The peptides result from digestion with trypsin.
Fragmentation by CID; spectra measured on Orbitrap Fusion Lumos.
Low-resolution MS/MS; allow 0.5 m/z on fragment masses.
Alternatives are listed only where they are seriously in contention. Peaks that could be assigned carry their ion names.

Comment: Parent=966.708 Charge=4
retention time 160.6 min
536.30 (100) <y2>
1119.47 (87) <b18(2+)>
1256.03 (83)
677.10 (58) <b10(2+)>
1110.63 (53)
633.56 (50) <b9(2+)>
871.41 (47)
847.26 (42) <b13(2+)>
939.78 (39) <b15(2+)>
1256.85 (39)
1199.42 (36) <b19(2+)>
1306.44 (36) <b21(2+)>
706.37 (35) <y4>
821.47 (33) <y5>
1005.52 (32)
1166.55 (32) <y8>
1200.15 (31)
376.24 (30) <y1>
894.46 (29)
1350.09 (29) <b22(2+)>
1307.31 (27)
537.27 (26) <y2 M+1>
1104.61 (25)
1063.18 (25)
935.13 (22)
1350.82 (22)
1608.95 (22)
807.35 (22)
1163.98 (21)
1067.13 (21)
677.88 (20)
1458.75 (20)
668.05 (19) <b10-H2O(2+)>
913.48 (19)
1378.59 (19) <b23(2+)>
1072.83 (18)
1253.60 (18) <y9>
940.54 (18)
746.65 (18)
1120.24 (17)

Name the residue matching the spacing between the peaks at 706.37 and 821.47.
Measured gap 115.10 versus residue mass 115.03: a match to aspartate (D).

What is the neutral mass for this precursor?
The neutral mass is 3862.803 Da, from (m/z − 1.00728) × 4.

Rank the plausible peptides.
[+229.1629]-LHNPPTVNYSPNEGQMDLC[+57.0215]ITSGC[+57.0215]QDGLC[+57.0215]K[+229.1629] (99%)